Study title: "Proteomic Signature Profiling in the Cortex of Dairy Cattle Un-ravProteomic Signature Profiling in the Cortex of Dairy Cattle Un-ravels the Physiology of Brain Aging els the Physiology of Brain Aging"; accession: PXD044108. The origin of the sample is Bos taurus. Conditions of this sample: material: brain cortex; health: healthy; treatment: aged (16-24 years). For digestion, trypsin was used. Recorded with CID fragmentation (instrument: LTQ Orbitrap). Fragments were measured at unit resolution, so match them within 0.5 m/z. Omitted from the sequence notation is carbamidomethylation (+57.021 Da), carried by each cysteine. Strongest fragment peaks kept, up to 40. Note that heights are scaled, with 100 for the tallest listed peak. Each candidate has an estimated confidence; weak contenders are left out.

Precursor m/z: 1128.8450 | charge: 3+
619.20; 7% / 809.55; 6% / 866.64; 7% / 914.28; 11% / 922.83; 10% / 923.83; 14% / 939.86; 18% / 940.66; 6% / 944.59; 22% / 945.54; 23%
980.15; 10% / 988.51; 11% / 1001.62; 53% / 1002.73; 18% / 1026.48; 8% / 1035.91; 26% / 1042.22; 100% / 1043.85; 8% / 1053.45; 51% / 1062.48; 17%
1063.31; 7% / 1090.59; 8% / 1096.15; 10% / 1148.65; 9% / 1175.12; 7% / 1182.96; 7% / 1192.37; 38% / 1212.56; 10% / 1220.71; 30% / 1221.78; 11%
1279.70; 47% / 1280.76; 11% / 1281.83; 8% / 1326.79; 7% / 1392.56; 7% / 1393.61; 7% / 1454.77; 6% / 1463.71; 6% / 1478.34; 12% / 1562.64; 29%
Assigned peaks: y10 1001.62 | y11 +F 1148.65 | y12 +M 1279.70 | y29²⁺ 1562.64 | y29³⁺ 1042.22 | b17²⁺ 939.86 | b19²⁺ +NI 1053.45 | b21²⁺ +MF 1192.37 | b26²⁺ 1463.71 | b26-H2O²⁺ 1454.77 | y9 or b9 944.59 | y10 M+1 1002.73 | y12 M+1 1280.76
First choice: LFPAGLDQ(+0.98)TDMHGDSEYNIMFGPDICGPGTK (40%); alternatively LFPAGLDQTDMHGDSEYN(+0.98)IMFGPDICGPGTK (20%)
Measured neutral mass: 3383.513 Da